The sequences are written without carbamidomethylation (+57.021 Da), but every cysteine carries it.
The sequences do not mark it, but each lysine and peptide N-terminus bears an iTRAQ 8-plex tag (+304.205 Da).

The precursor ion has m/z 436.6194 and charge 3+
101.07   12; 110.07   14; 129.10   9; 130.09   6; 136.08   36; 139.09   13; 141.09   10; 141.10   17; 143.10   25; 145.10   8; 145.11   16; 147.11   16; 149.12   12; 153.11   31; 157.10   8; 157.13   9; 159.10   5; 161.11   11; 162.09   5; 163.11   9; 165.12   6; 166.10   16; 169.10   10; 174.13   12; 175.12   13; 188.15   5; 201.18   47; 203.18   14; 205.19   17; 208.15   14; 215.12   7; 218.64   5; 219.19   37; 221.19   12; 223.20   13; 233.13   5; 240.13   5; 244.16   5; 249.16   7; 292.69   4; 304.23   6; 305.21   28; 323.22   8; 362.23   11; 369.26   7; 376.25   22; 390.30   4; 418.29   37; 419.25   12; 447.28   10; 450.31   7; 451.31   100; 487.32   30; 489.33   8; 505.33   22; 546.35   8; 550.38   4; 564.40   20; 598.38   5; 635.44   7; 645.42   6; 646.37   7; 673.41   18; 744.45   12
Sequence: ISPAAIK 65%; else ISPAALK 30%
These differ only by I and L, which have the same mass.
Precursor neutral mass: 1306.836 Da
Fragment annotation (first sequence):
- 240.13: internal PAA
- 305.21: cleaved tag
- 390.30: a1
- 418.29: b1
- 451.31: y1
- 487.32: b2-H2O
- 505.33: b2
- 564.40: y2
- 635.44: y3
- 645.42: a4
- 673.41: b4
- 744.45: b5

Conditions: Cleavage enzyme: trypsin. Which instrument? Q Exactive.